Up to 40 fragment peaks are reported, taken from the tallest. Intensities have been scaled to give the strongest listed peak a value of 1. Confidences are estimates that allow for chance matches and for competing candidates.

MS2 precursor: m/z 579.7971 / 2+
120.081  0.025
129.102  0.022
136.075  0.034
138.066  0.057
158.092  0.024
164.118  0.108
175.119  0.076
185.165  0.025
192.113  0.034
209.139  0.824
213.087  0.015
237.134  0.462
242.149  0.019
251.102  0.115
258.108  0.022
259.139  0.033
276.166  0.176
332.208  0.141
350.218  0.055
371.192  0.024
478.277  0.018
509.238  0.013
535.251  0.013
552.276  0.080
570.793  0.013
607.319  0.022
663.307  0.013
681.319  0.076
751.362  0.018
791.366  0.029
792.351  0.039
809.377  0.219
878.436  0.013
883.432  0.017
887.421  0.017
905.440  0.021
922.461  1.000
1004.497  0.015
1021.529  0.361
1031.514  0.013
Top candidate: HVIQEFETR [0.99]
Modifications: none; Formula: C51H79N15O16; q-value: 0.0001
Labelled peaks:
120.081  0.025 = imm F
129.102  0.022 = ?
136.075  0.034 = ?
138.066  0.057 = ?
158.092  0.024 = y1-NH3
164.118  0.108 = ?
175.119  0.076 = y1
185.165  0.025 = ?
192.113  0.034 = ?
209.139  0.824 = a2
213.087  0.015 = ?
237.134  0.462 = b2
242.149  0.019 = int. IQ
251.102  0.115 = ?
258.108  0.022 = int. QE
259.139  0.033 = y2-NH3
276.166  0.176 = y2
332.208  0.141 = b3-H2O
350.218  0.055 = b3
371.192  0.024 = int. IQE
478.277  0.018 = b4
509.238  0.013 = ?
535.251  0.013 = y4-NH3
552.276  0.080 = y4
570.793  0.013 = parent-H2O^2
607.319  0.022 = b5
663.307  0.013 = y5-H2O
681.319  0.076 = y5
751.362  0.018 = ?
791.366  0.029 = y6-H2O
792.351  0.039 = y6-NH3
809.377  0.219 = y6
878.436  0.013 = ?
883.432  0.017 = b7
887.421  0.017 = ?
905.440  0.021 = y7-NH3
922.461  1.000 = y7
1004.497  0.015 = y8-NH3
1021.529  0.361 = y8
1031.514  0.013 = ?

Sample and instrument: The sample under study is from Marchantia polymorpha. The protease here was trypsin. Fragmentation by HCD; spectra measured on Orbitrap Exploris 480.